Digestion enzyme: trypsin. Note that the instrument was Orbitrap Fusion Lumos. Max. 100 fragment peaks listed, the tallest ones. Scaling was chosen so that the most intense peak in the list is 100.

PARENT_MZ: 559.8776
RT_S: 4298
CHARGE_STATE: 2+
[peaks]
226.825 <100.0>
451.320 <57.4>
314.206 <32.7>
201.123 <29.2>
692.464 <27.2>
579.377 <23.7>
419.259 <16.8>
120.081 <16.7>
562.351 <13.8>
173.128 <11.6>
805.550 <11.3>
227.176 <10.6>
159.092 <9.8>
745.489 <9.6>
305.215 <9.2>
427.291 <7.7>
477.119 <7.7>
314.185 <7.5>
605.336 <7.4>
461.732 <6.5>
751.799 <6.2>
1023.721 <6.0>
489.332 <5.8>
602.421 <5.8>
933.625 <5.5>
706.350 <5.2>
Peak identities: 173.128 a2, 201.123 b2, 227.176 internal LL, 305.215 intact tag, 314.206 b3, 427.291 b4, 451.320 y1, 562.351 y2-NH3, 579.377 y2, 692.464 y3, 805.550 y4
Rank 1: SLLLLQK[TMTpro]
ID confidence: high
Chemical formula: C46[13C]7H96N10[15N]2O13; Error: +1.0 ppm; Matched intensity: 52%; Bond coverage: 5 of 6; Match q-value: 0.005; Precursor neutral mass: 1117.741 Da